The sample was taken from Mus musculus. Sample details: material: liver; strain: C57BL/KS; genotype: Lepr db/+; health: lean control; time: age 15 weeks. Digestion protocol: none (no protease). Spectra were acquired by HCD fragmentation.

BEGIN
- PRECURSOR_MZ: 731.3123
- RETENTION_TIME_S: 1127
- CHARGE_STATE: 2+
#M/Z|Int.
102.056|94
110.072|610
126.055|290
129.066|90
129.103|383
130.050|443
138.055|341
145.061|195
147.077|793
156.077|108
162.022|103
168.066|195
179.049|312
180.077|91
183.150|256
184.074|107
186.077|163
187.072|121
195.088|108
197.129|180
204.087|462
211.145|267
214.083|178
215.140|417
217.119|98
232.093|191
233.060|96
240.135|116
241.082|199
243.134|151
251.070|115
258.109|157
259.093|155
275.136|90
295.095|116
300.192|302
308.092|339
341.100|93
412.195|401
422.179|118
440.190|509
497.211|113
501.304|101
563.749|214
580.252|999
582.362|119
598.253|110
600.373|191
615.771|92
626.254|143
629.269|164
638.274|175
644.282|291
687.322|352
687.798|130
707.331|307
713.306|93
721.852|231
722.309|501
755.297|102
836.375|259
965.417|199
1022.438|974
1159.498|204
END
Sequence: SSGAHGEEGSARMW
Confidence: secure
PTMs: none; Formula: C59H88N20O22S; Share of listed intensity explained: 54%; Bonds covered: 10 of 13; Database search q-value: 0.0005; Taxon: Mus musculus; Order not fixed by the main ion series: G9-R12
Explained peaks: 102.056 (imm. E) | 110.072 (imm. H) | 129.066 (int GA) | 145.061 (int SG) | 147.077 (a2) | 187.072 (int GE) | 195.088 (int HG) | 214.083 (b3-H2O) | 232.093 (b3) | 241.082 (int EE-H2O) | 259.093 (int EE) | 412.195 (a5) | 422.179 (b5-H2O) | 440.190 (b5) | 497.211 (b6) | 563.749 (b12++) | 580.252 (y10++) | 615.771 (y11++) | 626.254 (b7) | 629.269 (b13++) | 644.282 (y12++) | 687.798 (y13++) | 707.331 (y6) | 722.309 (precursor-H2O++) | 755.297 (b8) | 836.375 (y7) | 965.417 (y8) | 1022.438 (y9) | 1159.498 (y10)